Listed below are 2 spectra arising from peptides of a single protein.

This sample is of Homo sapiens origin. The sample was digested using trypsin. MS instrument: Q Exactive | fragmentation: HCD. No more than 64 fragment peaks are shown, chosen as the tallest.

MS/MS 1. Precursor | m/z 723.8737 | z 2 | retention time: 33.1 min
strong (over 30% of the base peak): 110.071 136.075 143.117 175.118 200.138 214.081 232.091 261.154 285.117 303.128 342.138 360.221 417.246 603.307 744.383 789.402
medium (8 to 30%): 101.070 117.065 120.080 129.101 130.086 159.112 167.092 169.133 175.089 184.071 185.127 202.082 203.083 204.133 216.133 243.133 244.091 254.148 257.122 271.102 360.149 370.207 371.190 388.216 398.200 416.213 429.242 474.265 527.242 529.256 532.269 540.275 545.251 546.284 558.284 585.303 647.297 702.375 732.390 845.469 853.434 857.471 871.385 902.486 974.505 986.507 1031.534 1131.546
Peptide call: SGSALELSVENVKN, firm
Peaks accounted for:
261.154	y2
360.221	y3
474.265	y4
603.307	y5
702.375	y6
789.402	y7
902.486	y8
1031.534	y9
232.091	b3
303.128	b4
416.213	b5
545.251	b6
585.303	y5-H2O
214.081	b3-H2O
285.117	b4-H2O
398.200	b5-H2O
527.242	b6-H2O
117.065	a2
388.216	a5

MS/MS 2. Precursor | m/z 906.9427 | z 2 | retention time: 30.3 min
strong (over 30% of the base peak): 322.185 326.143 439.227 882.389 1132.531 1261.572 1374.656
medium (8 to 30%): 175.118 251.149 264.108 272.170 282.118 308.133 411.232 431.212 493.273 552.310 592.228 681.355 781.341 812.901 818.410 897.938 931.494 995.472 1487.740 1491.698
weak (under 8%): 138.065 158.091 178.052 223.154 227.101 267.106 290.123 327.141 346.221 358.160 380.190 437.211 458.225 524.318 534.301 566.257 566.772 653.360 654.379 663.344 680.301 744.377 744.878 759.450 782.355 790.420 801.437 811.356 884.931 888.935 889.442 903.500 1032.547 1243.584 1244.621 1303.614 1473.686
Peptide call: STHLLEHITTNEDFR, firm
Peaks accounted for:
175.118	y1
322.185	y2
437.211	y3
566.257	y4
680.301	y5
781.341	y6
882.389	y7
995.472	y8
1132.531	y9
566.772	y9^2
1261.572	y10
1374.656	y11
1487.740	y12
744.377	y12^2
812.901	y13^2
326.143	b3
439.227	b4
552.310	b5
681.355	b6
818.410	b7
931.494	b8
1032.547	b9
1491.698	b13
158.091	y1-NH3
308.133	b3-H2O
534.301	b5-H2O
663.344	b6-H2O
1473.686	b13-H2O
411.232	a4
524.318	a5
653.360	a6
790.420	a7
903.500	a8
897.938	precursor-H2O^2
223.154	int(HL-CO)
251.149	int(HL)
267.106	int(EH)
380.190	int(LEH)
493.273	int(HLLE)
744.878	y12^2 M+1

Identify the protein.
Protein phosphatase 1B (PPM1B, O75688).

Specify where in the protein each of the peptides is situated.
STHLLEHITTNEDFR (72-86), SGSALELSVENVKN (91-104).

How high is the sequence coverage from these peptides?
Coverage 6% (29/479 residues).